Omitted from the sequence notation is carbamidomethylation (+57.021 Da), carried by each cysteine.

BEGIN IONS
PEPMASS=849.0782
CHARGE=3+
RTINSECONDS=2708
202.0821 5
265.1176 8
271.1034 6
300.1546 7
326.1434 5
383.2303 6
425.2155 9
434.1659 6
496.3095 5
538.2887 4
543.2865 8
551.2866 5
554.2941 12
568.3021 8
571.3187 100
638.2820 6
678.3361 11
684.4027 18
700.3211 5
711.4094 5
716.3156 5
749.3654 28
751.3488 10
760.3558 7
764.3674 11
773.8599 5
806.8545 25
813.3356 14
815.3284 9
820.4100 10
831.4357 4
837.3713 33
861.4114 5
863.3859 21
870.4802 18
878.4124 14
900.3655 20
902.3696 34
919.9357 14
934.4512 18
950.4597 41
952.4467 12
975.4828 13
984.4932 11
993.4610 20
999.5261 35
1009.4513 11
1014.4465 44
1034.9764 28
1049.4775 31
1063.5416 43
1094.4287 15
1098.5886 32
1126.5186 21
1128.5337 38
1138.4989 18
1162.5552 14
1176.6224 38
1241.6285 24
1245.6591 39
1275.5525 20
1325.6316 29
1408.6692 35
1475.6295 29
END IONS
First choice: ALDIM[+15.9949]FILHAEHEMNCSTAAVR
Certainty: probable
Close rivals: nothing close
Modifications: oxidation on M5
Precursor error: +8.0 ppm
Source protein: Citrate synthase (PPAR00522_LOCUS16963, A0A7S0VEM7)
Location: 257-278
Stretches of unproven order: A1-D3, I4-M5, A10-E11, C16-R22
Annotated peaks:
300.1546,b3
638.2820,y11(2+)
764.3674,y7
806.8545,y14(2+)
863.3859,y15(2+)
878.4124,y8
919.9357,y16(2+)
993.4610,y17(2+)
1009.4513,y9
1138.4989,y10
1275.5525,y11
1475.6295,y13

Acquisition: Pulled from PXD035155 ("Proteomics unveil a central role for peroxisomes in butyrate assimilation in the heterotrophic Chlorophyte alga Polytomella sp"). Sample species: Polytomella sp. SAG 198.80. Sample conditions: strain: SAG 198.80; material: cells; medium: HBP medium with butyrate (1 gC/L); time: exponential growth phase. The enzyme used for digestion was trypsin. Data acquired on Q Exactive HF.